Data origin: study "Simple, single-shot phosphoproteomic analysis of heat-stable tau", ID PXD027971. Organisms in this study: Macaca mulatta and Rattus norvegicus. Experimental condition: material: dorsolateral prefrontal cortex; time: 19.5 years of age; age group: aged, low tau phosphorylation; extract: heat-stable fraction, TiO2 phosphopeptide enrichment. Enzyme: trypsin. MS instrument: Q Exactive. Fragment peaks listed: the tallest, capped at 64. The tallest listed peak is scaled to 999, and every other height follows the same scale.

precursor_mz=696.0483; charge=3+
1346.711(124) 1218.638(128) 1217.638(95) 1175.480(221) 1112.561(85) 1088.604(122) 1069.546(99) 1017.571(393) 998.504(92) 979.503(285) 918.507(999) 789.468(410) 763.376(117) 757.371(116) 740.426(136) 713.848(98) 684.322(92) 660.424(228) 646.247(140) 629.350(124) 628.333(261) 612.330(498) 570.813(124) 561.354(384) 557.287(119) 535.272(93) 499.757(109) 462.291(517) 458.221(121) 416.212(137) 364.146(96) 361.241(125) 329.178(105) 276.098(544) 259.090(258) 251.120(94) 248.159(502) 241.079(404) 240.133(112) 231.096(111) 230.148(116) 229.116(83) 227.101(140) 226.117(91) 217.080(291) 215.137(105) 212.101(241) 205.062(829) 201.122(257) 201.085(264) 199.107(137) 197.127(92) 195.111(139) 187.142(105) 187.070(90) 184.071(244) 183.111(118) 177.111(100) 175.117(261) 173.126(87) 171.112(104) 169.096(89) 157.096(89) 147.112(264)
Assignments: 147.112 y1 +K; 248.159 y2 +T; 361.241 y3 +I; 462.291 y4 +T; 561.354 y5 +V; 660.424 y6 +V; 789.468 y7 +E; 918.507 y8 +E; 1017.571 y9 +V; 1088.604 y10 +A; 1217.638 y11 +E; 1346.711 y12 +E; 979.503 y18++; 329.178 b3 +KAE; 416.212 b4 +S; 612.330 b6 +PV; 740.426 b7 +K; 998.504 b9 +EE; 499.757 b9++; 1069.546 b10 +A; 535.272 b10++; 713.848 b13++ +VEE; 763.376 b14++ +V; 230.148 y2-H2O; 183.111 b2-NH3; 171.112 int(AV); 173.126 int(VT-CO); 187.142 int(TI-CO); 197.127 int(PV); 201.085 int(AE); 201.122 int(VT); 215.137 int(TI); 217.080 int(ES); 229.116 int(VE); 231.096 int(EE-CO); 241.079 int(EE-H2O); 259.090 int(EE); 458.221 int(KEEA); 1218.638 y11 iso1
Proposed peptide: KAESPVKEEAVEEVVTITK
Assignment confidence: high, 99%
Modified residues: none | Molecular formula: C91H156N22O33 | Precursor mass error: +1.2 ppm | Matched intensity: 65%